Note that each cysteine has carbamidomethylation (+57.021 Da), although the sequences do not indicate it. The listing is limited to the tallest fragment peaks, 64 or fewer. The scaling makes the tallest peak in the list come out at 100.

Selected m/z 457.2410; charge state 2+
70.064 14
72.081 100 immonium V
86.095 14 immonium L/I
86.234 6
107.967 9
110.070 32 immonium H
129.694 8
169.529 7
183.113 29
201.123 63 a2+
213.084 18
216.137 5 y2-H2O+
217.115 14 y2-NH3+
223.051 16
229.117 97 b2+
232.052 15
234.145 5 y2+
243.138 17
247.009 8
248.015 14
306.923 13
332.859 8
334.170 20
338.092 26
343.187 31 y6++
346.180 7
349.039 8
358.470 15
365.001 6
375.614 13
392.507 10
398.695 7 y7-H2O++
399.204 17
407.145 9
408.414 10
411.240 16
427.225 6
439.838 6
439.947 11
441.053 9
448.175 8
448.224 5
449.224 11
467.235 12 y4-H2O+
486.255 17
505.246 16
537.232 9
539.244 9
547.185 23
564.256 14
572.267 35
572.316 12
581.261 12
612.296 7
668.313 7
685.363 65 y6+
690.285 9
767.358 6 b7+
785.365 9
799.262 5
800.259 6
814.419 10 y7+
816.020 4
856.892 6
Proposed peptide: VELSHNSK (80%)
Neutral mass: 912.467 Da

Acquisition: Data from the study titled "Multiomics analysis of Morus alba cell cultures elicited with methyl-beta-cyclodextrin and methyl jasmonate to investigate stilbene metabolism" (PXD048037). Material from Morus alba was analysed. Proteins were cut into peptides with trypsin. Instrument used: 6550 iFunnel Q-TOF LC/MS. Fragmentation used: CID.